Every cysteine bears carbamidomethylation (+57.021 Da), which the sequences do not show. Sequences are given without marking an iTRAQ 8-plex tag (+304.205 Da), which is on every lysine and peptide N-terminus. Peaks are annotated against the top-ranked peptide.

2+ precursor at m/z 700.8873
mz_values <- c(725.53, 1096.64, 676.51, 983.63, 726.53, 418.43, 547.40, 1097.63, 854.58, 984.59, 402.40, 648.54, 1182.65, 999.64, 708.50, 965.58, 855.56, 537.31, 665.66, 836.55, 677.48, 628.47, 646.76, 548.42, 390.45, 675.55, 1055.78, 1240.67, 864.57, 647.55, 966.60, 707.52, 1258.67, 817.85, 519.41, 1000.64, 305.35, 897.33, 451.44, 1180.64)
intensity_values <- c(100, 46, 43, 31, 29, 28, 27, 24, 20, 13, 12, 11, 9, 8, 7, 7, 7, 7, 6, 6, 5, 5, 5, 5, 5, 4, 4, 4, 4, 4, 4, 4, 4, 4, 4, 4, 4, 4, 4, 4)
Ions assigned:
402.40: y3 +LNR
628.47: y5 +PE
725.53: y6 +P
854.58: y7 +E
983.63: y8 +E
418.43: b1 +L
547.40: b2 +E
676.51: b3 +E
999.64: b6 +PPE
707.52: y6-H2O
708.50: y6-NH3
836.55: y7-H2O
965.58: y8-H2O
390.45: a1
519.41: a2
648.54: a3
548.42: b2 13C
677.48: b3 13C
726.53: y6 13C
855.56: y7 13C
984.59: y8 13C
1000.64: b6 13C
Plausible peptides: {"LEEPPELNR": "99%"}
Calculated monoisotopic mass: 1399.7614 Da
Backbone bonds with an ion: 5 of 8
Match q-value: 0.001
Protein match: Interferon regulatory factor 2 binding protein 2 (Irf2bp2, A0A8I5ZR43)
Protein positions: 159-167
Measured neutral mass: 1399.760 Da
Residues whose order the peaks leave open: P5-E6, L7-R9

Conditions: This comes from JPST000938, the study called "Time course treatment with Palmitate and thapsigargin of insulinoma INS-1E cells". Organism(s): Rattus rattus. Recorded for this sample: material: INS-1E insulinoma cells; strain: INS-1E. The enzyme used for digestion was trypsin. Fragmentation by CID; spectra measured on LTQ Orbitrap Velos. Fragment tolerance: 0.5 m/z.